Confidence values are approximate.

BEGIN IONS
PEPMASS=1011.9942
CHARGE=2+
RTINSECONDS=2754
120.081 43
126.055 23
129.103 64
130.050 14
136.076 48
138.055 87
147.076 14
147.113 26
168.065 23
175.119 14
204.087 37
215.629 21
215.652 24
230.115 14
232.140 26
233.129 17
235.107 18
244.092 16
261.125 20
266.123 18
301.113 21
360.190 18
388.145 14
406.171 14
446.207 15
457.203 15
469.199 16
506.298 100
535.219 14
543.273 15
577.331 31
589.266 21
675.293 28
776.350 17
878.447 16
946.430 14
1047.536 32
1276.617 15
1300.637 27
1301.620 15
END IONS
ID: FSGNEVINDGPSSAAAPYVK (confidence 0.90)
Formula: C89H135N23O31
Monoisotopic mass: 2021.9694 Da
Mass error: +2.2 ppm
Matched intensity: 46%
Backbone bonds with an ion: 8 of 19
Observed mass: 2021.974 Da
Specificity: one end was not made by the enzyme
Order taken from the database: F1-S2, G3-N4, V6-I7, N8-D9, G10-A15, P17-V19
Marked peaks: 147.113 (y1) | 506.298 (y4) | 577.331 (y5) | 1047.536 (y11) | 1276.617 (y13) | 235.107 (b2) | 406.171 (b4) | 535.219 (b5) | 129.103 (y1-H2O) | 230.115 (internal-SAA) | 301.113 (internal-GNE) | 360.190 (internal-PYV) | 388.145 (internal-SGNE) | 120.081 (imm F) | 136.076 (imm Y)

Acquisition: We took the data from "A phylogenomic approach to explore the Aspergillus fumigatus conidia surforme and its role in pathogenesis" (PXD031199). Trypsin shaving of 1e9 conidia for 5 min at 37 C, filtered, acidified, dried; nanoLC (C18, 90 min gradient) on Q Exactive HF, Top15 DDA, positive mode. Recorded for this sample: material: conidial surface peptides (trypsin shaving); medium: potato dextrose agar. Proteolytic enzyme: trypsin. For these measurements the instrument was Q Exactive HF.